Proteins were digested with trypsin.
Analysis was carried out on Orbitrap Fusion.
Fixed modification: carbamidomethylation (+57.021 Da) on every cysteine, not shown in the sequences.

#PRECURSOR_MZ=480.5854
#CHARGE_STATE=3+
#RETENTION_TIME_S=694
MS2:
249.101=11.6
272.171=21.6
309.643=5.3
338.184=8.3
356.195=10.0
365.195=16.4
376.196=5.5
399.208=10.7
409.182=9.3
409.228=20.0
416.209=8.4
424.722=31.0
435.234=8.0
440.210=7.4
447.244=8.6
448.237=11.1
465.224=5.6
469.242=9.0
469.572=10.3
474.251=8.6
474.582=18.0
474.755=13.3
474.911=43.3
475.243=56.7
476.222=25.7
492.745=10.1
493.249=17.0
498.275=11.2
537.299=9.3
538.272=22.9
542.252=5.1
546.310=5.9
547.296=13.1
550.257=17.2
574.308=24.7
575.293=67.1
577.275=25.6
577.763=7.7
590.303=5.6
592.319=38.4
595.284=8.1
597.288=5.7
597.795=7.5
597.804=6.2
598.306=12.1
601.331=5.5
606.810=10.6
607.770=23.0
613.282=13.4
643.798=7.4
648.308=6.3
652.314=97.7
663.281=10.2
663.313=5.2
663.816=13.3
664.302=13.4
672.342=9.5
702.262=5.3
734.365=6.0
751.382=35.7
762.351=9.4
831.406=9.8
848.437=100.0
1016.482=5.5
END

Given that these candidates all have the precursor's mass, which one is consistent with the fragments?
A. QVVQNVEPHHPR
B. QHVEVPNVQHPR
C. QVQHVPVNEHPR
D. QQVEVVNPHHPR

Candidate C, QVQHVPVNEHPR.

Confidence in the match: very strong
Fragment matches: {"272.171": "y2", "338.184": "b3-H2O", "356.195": "b3", "365.195": "int VQH", "376.196": "y6++", "409.228": "y3", "416.209": "y7-NH3++", "424.722": "y7++", "440.210": "int PVNE", "474.251": "y8++", "474.582": "prec-H2O+++", "474.911": "prec-NH3+++", "475.243": "b4-H2O", "476.222": "b4-NH3", "493.249": "b4", "538.272": "y4", "574.308": "b5-H2O", "575.293": "b5-NH3", "577.275": "int PVNEH", "592.319": "b5", "597.804": "y10-H2O++", "598.306": "y10-NH3++", "606.810": "y10++", "652.314": "y5", "672.342": "b6-NH3", "734.365": "y6-NH3", "751.382": "y6", "831.406": "y7-NH3", "848.437": "y7"}